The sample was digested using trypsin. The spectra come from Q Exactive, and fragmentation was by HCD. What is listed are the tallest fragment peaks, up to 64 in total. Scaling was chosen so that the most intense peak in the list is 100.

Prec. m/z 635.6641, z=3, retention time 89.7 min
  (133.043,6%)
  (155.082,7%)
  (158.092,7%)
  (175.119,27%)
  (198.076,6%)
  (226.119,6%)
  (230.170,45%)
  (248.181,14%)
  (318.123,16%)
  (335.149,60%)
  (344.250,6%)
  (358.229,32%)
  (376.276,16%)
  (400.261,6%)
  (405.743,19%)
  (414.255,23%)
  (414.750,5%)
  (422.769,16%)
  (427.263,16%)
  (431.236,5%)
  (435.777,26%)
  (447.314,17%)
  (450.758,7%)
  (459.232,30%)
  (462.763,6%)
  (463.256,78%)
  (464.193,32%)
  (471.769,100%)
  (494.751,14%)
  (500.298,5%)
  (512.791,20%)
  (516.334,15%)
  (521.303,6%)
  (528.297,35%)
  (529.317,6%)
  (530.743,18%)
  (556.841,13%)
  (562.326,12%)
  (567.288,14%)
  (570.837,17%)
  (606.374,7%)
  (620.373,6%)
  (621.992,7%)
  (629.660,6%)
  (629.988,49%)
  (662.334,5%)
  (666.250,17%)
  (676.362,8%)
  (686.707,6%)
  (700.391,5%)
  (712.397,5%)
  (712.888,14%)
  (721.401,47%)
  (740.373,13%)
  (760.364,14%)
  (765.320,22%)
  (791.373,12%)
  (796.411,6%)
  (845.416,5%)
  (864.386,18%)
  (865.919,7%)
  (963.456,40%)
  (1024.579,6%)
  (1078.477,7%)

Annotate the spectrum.
175.12 is y1, 335.15 is y2, 464.19 is y3, 666.25 is y5, 765.32 is y6, 864.39 is y7, 963.46 is y8, 1078.48 is y9, 760.36 is y13++, 414.26 is b5++, 471.77 is b6++, 521.30 is b7++, 570.84 is b8++, 620.37 is b9++, 721.40 is b11++, 158.09 is y1-NH3, 318.12 is y2-NH3, 530.74 is y9-H2O++, 405.74 is b5-NH3++, 462.76 is b6-H2O++, 463.26 is b6-NH3++, 1024.58 is b7-NH3, 512.79 is b7-NH3++, 562.33 is b8-NH3++, 712.40 is b11-H2O++, 712.89 is b11-NH3++, 629.66 is p-H2O+++, 629.99 is p-NH3+++, 133.04 is imm C(cam), 230.17 is tag ion

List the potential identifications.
{"[+229.1629]-RGRVEDVVVSDEC[+57.0215]R": 0.99}